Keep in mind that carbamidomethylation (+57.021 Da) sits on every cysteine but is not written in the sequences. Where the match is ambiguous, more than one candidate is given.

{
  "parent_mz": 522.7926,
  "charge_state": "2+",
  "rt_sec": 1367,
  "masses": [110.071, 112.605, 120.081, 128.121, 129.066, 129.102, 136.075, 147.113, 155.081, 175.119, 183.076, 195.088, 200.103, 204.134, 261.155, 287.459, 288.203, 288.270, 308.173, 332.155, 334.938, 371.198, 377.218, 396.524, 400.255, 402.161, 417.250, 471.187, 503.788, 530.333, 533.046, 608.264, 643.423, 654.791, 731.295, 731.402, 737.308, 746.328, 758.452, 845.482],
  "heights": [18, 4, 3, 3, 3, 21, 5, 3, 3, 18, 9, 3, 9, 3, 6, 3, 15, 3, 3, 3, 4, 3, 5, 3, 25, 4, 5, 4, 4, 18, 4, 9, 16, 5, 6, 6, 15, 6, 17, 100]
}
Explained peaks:
ion	m/z
y(1)	175.119
b(2)-NH3	183.076
b(2)	200.103
b(4)	402.161
y(5)	643.423
y(6)	758.452
y(7)	845.482
Leading candidate: AQSDLLNKR (near certain, 99%)
Elemental formula: C43H77N15O15; Calculated monoisotopic mass: 1043.5724 Da; Share of listed intensity explained: 44%; Backbone bonds with an ion: 4 of 8; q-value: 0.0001; Protein's organism: Schistosoma mansoni; Order not shown by the fragments: A1-Q2, L5-K8

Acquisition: The material is from Schistosoma mansoni. Sample conditions: material: esophageal fragment of adult worm; time: adult, 45 days after mouse infection. Digestion protease: trypsin. The peptides were measured on Q Exactive HF.